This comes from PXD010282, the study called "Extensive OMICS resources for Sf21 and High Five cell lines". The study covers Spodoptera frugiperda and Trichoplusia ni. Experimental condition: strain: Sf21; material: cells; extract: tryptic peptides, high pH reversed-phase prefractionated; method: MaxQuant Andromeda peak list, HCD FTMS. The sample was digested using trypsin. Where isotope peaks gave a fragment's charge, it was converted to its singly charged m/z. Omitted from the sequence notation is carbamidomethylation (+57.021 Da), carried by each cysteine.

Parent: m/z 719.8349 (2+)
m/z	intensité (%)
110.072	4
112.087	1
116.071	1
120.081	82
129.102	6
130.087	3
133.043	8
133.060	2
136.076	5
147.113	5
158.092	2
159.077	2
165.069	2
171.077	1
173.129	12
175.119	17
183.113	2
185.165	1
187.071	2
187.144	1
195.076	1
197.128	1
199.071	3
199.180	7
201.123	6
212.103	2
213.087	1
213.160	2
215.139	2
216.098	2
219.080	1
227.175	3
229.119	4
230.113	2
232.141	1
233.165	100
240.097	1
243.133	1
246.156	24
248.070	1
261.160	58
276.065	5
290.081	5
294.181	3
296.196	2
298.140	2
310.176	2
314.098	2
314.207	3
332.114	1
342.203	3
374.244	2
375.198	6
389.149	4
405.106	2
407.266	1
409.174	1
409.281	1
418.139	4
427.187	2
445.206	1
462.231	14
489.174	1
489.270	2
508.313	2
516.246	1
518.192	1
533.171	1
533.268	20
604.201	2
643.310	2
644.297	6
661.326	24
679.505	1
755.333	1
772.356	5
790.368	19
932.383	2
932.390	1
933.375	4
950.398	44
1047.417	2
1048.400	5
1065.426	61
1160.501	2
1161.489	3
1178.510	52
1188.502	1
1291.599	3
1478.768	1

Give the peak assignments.
175.119 is y1+ +R | 246.156 is y2+ +A | 375.198 is y3+ +E | 462.231 is y4+ +S | 533.268 is y5+ +A | 661.326 is y6+ +Q | 790.368 is y7+ +E | 950.398 is y8+ +C | 1065.426 is y9+ +D | 1178.510 is y10+ +L | 1291.599 is y11+ +L | 261.160 is b2+ +FL | 374.244 is b3+ +L | 489.270 is b4+ +D | 158.092 is y1-NH3+ | 445.206 is y4-NH3+ | 516.246 is y5-NH3+ | 643.310 is y6-H2O+ | 644.297 is y6-NH3+ | 772.356 is y7-H2O+ | 932.390 is y8-H2O+ | 933.375 is y8-NH3+ | 1047.417 is y9-H2O+ | 1048.400 is y9-NH3+ | 1160.501 is y10-H2O+ | 1161.489 is y10-NH3+ | 233.165 is a2+ | 159.077 is internal-AS | 199.180 is internal-LL-CO | 201.123 is internal-LD-CO | 227.175 is internal-LL | 229.119 is internal-LD | 248.070 is internal-DC-CO | 276.065 is internal-DC | 290.081 is internal-CE | 342.203 is internal-LLD | 389.149 is internal-LDC | 405.106 is internal-DCE | 418.139 is internal-CEQ | 489.174 is internal-CEQA | 518.192 is internal-LDCE | 112.087 is immonium R-NH3 | 120.081 is immonium F | 133.043 is immonium C(cam)

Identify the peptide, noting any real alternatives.
FLLDCEQASEAR
ID confidence: very high

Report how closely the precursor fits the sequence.
Computed m/z 719.8352, giving -0.4 ppm error.

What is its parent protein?
SFRICE_002777 (SFRICE_002777, A0A2H1WBF0, Spodoptera frugiperda), residues 267 to 278 (shared; other genes: 1).